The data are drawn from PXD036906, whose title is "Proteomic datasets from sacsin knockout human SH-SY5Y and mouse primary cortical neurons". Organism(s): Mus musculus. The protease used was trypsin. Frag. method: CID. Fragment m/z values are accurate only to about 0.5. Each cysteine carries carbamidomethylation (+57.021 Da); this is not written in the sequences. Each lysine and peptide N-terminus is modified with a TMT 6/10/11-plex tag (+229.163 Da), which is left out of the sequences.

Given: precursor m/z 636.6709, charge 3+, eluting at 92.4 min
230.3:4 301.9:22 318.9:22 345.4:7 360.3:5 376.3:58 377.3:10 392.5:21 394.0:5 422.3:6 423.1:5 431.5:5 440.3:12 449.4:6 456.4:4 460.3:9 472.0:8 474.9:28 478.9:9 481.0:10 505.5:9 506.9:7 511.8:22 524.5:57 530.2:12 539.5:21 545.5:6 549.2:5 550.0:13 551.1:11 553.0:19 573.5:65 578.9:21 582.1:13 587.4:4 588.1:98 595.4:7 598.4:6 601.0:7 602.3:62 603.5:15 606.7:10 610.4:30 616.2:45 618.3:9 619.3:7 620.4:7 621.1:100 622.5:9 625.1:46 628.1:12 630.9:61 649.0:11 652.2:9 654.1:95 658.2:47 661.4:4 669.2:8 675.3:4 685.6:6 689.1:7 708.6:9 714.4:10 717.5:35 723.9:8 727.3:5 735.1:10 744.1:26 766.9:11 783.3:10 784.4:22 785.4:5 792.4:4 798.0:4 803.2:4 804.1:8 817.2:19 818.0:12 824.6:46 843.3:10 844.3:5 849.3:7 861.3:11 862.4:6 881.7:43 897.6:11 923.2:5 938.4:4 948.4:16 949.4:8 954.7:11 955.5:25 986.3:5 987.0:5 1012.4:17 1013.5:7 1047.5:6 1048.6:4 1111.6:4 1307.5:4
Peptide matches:
* DVEFEVVGDSPEK 99%
Elemental formula: C79[13C]8H136N16[15N]2O29
Mass error: -1.1 ppm
Cleavages seen: 9 of 12
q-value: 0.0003
Organism: Mus musculus
Precursor neutral mass: 1906.991 Da
Fragment matches:
654.1  b(10) 2+
573.5  b(3)
602.3  y(3)
630.9  precursor-H2O 3+
376.3  y(1)
524.5  b(7) 2+
610.4  b(9) 2+
474.9  b(6) 2+
301.9  y(3) 2+
553.0  b(8) 2+
948.4  b(6)
603.5  y(3) isotope
530.2  y(8) 2+
861.3  y(6)
766.9  b(12) 2+
481.0  y(7) 2+
377.3  y(1) isotope
505.5  y(2)
949.4  b(6) isotope
862.4  y(6) isotope
545.5  a(3)
1047.5  b(7)
431.5  y(6) 2+
1048.6  b(7) isotope